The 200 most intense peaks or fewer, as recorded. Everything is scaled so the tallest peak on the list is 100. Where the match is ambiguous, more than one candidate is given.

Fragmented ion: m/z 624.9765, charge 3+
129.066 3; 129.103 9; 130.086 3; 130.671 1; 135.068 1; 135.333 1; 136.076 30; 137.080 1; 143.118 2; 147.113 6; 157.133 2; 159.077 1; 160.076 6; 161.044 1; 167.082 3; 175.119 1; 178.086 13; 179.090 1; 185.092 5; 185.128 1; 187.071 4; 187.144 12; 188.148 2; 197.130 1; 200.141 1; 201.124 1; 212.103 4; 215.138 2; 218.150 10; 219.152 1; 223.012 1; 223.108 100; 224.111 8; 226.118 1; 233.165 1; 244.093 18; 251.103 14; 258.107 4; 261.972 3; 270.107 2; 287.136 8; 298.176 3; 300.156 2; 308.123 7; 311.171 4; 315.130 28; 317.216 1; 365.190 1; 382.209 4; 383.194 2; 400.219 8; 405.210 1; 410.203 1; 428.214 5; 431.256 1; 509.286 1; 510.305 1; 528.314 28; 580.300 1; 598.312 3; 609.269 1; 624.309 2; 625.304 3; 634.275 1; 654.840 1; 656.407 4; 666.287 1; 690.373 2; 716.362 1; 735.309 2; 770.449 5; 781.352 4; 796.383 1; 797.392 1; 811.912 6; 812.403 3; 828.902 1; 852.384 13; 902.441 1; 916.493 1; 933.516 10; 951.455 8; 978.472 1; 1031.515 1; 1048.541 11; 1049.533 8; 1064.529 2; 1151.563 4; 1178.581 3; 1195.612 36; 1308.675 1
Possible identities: {"SYGADAIFDYNKPNVAK": 0.99}
PTMs: none
Calculated mass: 1871.9054 Da
Mass error: +1.2 ppm
Intensity explained: 71%
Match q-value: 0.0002
Protein: Enoyl reductase (ER) domain-containing protein (BJF96_g7639, A0A2J8E3R8)
Residues: 206-222
Taxon: Verticillium dahliae
Interpreted peaks: 223.108 (a2), 1195.612 (y10), 136.076 (immonium Y), 528.314 (y5), 315.130 (internal-GADA), 244.093 (internal-GAD), 251.103 (b2), 1048.541 (y9), 218.150 (y2), 933.516 (y8), 129.103 (y1-H2O), 224.111 (a2 isotope), 308.123 (b3), 147.113 (y1), 811.912 (y15++), 770.449 (y7), 382.209 (internal-PNVA), 212.103 (internal-PN), 311.171 (internal-PNV), 187.071 (internal-AD), 656.407 (y6), 258.107 (internal-ADA), 129.066 (internal-GA), 130.086 (y1-NH3), 1178.581 (y10-NH3), 598.312 (y10++), 300.156 (internal-DAI), 157.133 (internal-AI-CO), 690.373 (y12++), 1031.515 (y9-NH3), 159.077 (internal-AD-CO), 219.152 (y2 isotope), 185.128 (internal-AI), 137.080 (immonium Y isotope), 916.493 (y8-NH3), 200.141 (y2-H2O), 317.216 (y3), 431.256 (y4), 201.124 (y2-NH3)

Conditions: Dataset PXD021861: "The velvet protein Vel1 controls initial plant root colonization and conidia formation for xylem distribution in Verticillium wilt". Sample: Verticillium dahliae JR2. Experimental condition: strain: JR2; material: mycelium; medium: potato dextrose medium; time: 72 h growth; extract: GFP-Trap affinity pull-down. The protein sample was treated with trypsin for digestion. MS instrument: Q Exactive HF. Fragments with a clear isotope pattern were recalculated as singly charged ions.